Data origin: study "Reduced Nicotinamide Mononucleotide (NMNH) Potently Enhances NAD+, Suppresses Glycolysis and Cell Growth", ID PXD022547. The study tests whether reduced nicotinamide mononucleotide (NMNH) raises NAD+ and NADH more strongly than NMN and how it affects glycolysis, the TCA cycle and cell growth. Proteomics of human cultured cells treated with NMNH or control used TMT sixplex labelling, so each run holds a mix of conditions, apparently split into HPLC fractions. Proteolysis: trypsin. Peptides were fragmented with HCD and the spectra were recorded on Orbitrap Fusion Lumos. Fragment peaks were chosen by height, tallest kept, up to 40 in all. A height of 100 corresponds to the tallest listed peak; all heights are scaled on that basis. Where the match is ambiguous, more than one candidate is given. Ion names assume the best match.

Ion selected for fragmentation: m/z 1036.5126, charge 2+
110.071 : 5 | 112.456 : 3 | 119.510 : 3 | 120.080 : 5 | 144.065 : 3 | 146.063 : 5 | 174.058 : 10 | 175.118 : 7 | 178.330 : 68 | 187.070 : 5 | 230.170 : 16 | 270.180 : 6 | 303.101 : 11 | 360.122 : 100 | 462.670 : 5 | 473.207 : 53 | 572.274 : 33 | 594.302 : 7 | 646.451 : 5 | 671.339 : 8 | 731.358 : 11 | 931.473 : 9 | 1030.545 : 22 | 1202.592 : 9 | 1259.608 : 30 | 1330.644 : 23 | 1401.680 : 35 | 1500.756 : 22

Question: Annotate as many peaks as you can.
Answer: 110.07 H immonium, 120.08 F immonium, 146.06 a1, 174.06 b1, 175.12 y1, 187.07 int. EG, 270.18 int. GLV, 303.10 b2, 360.12 b3, 473.21 b4, 572.27 b5, 594.30 y5, 671.34 b6, 731.36 y6, 931.47 y8, 1030.55 y9, 1202.59 y11, 1259.61 y12, 1330.64 y13, 1401.68 y14, 1500.76 y15

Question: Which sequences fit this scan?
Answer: [Acetyl]-MEGLVVAAGGDVSLHNFSAR, probability 0.99